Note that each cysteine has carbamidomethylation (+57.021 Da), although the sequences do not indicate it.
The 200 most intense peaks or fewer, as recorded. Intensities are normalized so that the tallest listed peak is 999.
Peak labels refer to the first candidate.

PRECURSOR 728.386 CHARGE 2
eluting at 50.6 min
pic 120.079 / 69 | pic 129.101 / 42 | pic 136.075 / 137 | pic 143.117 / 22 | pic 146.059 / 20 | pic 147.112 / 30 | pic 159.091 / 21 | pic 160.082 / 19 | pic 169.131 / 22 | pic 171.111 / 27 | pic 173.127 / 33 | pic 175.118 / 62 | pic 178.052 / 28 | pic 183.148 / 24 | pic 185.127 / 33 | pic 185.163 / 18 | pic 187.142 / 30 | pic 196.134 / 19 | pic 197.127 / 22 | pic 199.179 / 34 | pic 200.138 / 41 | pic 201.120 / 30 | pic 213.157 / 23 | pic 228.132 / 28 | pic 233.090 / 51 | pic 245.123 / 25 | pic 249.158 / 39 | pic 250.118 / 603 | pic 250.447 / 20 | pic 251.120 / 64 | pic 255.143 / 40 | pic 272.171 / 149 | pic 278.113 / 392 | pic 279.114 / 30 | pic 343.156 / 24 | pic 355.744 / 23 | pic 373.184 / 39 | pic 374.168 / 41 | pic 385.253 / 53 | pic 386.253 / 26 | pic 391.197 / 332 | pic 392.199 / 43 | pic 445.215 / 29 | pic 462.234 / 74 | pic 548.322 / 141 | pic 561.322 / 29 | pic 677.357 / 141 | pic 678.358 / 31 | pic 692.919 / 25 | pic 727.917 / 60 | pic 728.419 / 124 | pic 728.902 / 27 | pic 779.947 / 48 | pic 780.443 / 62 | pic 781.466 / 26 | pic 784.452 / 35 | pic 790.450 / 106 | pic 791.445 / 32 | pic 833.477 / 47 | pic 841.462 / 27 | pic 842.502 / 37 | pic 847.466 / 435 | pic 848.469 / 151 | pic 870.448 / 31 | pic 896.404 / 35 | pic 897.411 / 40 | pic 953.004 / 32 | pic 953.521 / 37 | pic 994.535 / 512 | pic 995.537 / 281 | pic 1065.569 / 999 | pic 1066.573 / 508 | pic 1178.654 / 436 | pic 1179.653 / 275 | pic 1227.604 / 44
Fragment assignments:
mz,ion
120.079,immonium F
136.075,immonium Y
143.117,GL-CO internal
171.111,GL internal
175.118,y1
185.127,IA internal
250.118,a2
251.120,a2 iso1
255.143,y2-NH3
272.171,y2
278.113,b2
279.114,b2 iso1
373.184,b3-H2O
374.168,b3-NH3
385.253,y3
386.253,y3 iso1
391.197,b3
392.199,b3 iso1
462.234,b4
548.322,y4
677.357,y5
678.358,y5 iso1
790.450,y6
847.466,y7
848.469,y7 iso1
994.535,y8
995.537,y8 iso1
1065.569,y9
1066.573,y9 iso1
1178.654,y10
1179.653,y10 iso1
ID: NYIAFGLEYLPR 99%
Mods: none | Measured neutral mass: 1454.757 Da | Order not fixed by the main ion series: N1-Y2

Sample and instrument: Digestion was done with trypsin. Tandem mass spectra were obtained on LTQ Orbitrap Elite by means of HCD fragmentation.